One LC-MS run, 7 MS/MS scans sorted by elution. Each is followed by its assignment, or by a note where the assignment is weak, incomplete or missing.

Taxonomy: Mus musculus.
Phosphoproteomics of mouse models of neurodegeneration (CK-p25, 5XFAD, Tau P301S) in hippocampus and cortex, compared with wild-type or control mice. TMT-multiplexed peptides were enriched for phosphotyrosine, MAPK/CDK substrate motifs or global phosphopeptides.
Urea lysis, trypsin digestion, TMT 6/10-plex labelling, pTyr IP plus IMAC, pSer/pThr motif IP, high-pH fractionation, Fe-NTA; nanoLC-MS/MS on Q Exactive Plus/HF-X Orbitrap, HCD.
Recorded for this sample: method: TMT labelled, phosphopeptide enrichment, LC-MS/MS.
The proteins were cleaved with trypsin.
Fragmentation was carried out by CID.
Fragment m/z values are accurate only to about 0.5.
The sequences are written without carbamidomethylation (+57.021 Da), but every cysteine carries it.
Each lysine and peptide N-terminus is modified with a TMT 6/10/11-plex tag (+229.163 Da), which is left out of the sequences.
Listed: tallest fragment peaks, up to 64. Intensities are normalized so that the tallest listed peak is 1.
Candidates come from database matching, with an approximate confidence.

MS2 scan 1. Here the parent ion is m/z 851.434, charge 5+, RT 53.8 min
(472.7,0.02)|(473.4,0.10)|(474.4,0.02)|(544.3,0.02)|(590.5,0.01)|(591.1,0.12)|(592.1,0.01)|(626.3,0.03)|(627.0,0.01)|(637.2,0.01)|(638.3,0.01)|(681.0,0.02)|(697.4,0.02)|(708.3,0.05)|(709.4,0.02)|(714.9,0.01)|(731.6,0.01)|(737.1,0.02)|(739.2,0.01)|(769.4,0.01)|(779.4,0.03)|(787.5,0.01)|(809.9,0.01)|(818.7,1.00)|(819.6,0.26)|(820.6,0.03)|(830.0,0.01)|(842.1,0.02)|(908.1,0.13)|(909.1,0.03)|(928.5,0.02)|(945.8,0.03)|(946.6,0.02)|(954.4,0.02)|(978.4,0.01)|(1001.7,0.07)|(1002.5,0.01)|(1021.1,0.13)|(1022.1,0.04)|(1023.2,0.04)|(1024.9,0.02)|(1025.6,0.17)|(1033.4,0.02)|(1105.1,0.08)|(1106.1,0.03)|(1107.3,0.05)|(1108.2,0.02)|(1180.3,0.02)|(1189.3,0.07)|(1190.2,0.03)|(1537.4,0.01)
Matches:
- AEPEKSEGAAEEQPEPAPAPEQEAAAPGPAAGGEAPK	high
Mods: only the fixed ones
Theoretical neutral mass: 4252.1380 Da
Intensity explained: 28%
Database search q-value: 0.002
From protein: Brain acid soluble protein 1 (Basp1, Q91XV3)
Fragment assignments:
y2 473.4
y11^2+ 591.1
y12^2+ 626.3
y14^2+ 697.4
y20^2+ 1023.2
y22^2+ 1107.3
b11^2+ 779.4
b13^2+ 908.1
b15^2+ 1021.1
b17^2+ 1105.1
b19^2+ 1189.3
b19-H2O^2+ 1180.3
y2 13C 474.4

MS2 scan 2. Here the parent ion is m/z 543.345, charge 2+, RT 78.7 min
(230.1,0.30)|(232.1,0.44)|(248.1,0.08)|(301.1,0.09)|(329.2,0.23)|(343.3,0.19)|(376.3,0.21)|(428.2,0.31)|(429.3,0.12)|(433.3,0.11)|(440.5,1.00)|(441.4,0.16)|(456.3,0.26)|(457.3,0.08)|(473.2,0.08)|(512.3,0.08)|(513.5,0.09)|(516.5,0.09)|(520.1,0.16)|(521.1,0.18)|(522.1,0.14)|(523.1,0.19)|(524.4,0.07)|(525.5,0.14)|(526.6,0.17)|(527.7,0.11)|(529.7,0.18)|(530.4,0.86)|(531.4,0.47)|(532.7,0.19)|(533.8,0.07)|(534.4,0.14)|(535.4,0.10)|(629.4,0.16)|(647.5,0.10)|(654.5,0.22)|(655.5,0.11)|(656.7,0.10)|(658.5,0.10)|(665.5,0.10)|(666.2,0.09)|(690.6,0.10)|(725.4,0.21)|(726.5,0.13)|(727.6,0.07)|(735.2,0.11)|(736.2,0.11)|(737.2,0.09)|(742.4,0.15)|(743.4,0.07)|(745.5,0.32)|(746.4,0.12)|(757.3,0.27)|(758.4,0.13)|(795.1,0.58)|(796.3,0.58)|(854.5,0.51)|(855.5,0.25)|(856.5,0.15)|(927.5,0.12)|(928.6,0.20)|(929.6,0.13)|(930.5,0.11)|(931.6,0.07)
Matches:
- VVLLAEGR	low
- VVILAEGR	very low
The I/L forms fit the peaks equally well.
Fragment assignments, taking the likeliest candidate:
y2 232.1
y7 757.3
b1 329.2
b2 428.2
b4 654.5
b5 725.4
b6 854.5
b3-NH3 524.4
a1 301.1
parent-H2O^2+ 534.4
b2 13C 429.3
b4 13C 655.5
b5 13C 726.5
y7 13C 758.4
b6 13C 855.5

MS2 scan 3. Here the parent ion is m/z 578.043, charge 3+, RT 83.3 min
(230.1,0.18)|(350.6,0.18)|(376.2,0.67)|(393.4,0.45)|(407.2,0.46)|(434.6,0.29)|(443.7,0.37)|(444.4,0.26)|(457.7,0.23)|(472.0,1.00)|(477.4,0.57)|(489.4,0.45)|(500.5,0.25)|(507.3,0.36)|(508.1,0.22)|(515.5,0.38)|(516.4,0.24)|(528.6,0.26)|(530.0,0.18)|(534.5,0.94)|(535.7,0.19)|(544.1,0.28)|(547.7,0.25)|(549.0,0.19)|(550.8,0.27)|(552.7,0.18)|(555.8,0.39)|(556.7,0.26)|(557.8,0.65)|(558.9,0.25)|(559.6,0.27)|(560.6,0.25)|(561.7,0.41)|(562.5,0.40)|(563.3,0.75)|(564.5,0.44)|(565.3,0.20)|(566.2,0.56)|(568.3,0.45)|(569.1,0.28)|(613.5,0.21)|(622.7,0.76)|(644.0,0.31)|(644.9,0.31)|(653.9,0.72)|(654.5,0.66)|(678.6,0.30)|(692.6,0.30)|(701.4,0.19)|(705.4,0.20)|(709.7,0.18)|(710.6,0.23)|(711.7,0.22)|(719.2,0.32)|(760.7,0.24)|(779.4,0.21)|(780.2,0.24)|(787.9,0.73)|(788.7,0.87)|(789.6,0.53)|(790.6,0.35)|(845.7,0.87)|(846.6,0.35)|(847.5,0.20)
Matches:
- KLLEATELK	high
Mods: only the fixed ones
Theoretical neutral mass: 1731.1115 Da
Intensity explained: 18%
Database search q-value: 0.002
From protein: Spectrin alpha chain, non-erythrocytic 1 (Sptan1, P16546)
Fragment assignments:
y1 376.2
y2 489.4
b4^2+ 472.0
b5^2+ 507.3
b6^2+ 557.8
b7^2+ 622.7
b6-H2O^2+ 549.0
b7-H2O^2+ 613.5

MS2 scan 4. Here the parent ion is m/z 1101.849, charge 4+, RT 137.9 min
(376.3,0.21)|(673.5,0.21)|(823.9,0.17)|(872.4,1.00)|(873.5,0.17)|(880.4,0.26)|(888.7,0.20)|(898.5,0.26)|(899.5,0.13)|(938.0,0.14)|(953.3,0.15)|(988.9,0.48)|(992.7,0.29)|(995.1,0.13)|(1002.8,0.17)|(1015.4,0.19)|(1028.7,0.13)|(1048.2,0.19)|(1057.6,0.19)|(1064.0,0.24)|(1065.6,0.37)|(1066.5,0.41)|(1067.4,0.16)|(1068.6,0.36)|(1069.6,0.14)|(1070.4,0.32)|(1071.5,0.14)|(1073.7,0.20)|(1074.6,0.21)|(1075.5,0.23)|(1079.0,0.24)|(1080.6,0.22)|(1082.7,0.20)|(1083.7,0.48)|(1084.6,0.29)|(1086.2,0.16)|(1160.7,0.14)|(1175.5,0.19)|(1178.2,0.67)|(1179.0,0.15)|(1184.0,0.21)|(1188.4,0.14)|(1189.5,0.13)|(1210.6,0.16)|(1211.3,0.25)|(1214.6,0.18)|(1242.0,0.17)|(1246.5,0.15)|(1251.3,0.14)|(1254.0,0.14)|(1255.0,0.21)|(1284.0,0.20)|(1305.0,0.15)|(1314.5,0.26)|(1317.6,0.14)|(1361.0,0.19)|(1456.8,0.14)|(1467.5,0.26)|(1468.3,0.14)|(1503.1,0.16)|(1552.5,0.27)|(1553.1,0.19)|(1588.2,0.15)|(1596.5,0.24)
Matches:
- QVHDEEVAELLATLQASSQAAAEVDVAVAKPDLTSALR	moderate
Fragment assignments:
y8 872.4
y17^2+ 992.7
y19^2+ 1064.0
y22^2+ 1214.6
y27^2+ 1456.8
b7 1066.5
b16^2+ 988.9
b20^2+ 1175.5
b21^2+ 1211.3
b24^2+ 1361.0
b28^2+ 1553.1
b29^2+ 1588.2
y8 13C 873.5
b7 13C 1067.4

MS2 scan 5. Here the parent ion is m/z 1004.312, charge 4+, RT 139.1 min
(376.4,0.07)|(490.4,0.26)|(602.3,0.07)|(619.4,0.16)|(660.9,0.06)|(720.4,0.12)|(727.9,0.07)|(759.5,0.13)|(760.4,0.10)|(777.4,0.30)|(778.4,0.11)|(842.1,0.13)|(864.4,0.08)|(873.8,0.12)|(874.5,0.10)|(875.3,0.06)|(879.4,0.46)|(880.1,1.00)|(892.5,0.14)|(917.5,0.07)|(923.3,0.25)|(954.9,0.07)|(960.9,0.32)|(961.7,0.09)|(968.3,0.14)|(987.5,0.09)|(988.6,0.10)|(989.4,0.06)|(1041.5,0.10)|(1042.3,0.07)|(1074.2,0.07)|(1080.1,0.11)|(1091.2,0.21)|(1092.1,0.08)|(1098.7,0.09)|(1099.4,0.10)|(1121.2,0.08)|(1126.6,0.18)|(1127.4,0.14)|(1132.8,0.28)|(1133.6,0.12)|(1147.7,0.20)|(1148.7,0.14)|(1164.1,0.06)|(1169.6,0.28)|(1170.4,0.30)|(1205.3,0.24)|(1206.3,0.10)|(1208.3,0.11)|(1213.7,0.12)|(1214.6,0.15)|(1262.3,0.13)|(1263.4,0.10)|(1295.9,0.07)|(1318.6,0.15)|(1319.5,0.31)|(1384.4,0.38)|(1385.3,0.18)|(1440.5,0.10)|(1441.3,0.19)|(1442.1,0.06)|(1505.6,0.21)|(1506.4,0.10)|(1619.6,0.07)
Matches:
- IAPALISSGISVVEQEKLDNLMLELDGTENK	very high
Mods: only the fixed ones
Theoretical neutral mass: 4013.2215 Da
Intensity explained: 33%
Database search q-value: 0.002
From protein: Gamma-enolase (Eno2, P17183)
Fragment assignments:
y1 376.4
y2 490.4
y3 619.4
y4 720.4
y5 777.4
y6 892.5
y14^2+ 917.5
y21^3+ 954.9
b17^2+ 1091.2
b18^2+ 1147.7
b19^2+ 1205.3
b20^2+ 1262.3
b22^2+ 1384.4
b24^2+ 1505.6
b26^2+ 1619.6
y3-NH3 602.3
y5-H2O 759.5
y6-H2O 874.5
y7-H2O 987.5
y7-NH3 988.6
y5 13C 778.4
y7-NH3 13C 989.4

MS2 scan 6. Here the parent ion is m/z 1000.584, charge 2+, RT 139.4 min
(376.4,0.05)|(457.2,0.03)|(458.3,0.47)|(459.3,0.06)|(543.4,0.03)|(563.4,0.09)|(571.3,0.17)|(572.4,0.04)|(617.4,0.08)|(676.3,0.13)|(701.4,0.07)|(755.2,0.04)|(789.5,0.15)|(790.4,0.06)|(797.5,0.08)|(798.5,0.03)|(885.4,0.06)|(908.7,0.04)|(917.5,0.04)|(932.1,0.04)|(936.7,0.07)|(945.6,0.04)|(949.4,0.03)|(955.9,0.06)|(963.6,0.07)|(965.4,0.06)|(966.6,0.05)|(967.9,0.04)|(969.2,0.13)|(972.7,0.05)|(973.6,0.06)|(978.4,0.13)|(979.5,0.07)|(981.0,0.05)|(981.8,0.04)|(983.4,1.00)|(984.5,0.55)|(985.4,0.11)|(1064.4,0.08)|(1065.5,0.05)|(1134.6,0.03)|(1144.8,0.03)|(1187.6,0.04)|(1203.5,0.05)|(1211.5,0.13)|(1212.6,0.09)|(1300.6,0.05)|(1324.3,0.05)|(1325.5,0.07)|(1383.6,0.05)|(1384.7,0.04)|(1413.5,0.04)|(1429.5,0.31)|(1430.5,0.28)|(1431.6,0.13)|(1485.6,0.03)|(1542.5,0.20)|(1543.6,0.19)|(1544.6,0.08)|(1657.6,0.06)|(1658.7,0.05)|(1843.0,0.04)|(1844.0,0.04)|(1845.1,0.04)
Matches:
- SVFIIFFQGDQLK	high
Mods: only the fixed ones
Theoretical neutral mass: 1999.1548 Da
Intensity explained: 14%
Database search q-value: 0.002
From protein: V-type proton ATPase 116 kDa subunit a 1 (Atp6v0a1, Q9Z1G4)
Fragment assignments:
y1 376.4
y3 617.4
y6 917.5
y7 1064.4
b3 563.4
b4 676.3
b6 936.7
b10 1383.6
y5 or b5 789.5
y8 or b8 1211.5
b10 13C 1384.7

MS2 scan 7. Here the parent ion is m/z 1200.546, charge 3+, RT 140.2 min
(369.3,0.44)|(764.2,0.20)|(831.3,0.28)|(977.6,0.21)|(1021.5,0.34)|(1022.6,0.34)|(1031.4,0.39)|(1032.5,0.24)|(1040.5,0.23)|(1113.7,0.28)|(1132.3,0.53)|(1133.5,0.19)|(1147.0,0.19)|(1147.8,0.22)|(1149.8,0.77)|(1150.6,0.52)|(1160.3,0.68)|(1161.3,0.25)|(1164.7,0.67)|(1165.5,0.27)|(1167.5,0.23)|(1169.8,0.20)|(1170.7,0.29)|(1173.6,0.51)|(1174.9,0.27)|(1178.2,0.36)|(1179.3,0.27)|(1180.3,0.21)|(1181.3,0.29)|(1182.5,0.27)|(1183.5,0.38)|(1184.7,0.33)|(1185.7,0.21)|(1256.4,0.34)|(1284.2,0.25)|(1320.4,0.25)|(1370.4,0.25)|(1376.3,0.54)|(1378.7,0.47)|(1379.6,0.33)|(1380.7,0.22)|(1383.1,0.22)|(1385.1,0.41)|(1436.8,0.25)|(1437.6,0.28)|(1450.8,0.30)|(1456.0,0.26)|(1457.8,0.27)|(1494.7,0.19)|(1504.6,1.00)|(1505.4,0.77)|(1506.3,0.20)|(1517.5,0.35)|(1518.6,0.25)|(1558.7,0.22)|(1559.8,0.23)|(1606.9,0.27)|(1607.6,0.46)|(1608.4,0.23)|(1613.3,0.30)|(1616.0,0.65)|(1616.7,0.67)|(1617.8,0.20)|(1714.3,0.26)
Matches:
- GFAFDCDDVNFTTDNLCFVGLMSM[Oxidation]IDPPR	moderate
- GFAFDCDDVNFTTDNLCFVGLM[Oxidation]SMIDPPR	very low
Localization is not certain.
From protein: Sodium/potassium-transporting ATPase subunit alpha-3 (Atp1a3, Q6PIC6)
Fragment assignments, taking the likeliest candidate:
y3 369.3
y7 831.3
y10 1132.3
y12 1378.7
b9 1256.4
b10 1370.4
b11 1517.5
b16^2+ 1031.4
b22^2+ 1385.1
b25^2+ 1558.7
b26^2+ 1616.7
b22-H2O^2+ 1376.3
y12 13C 1379.6
b11 13C 1518.6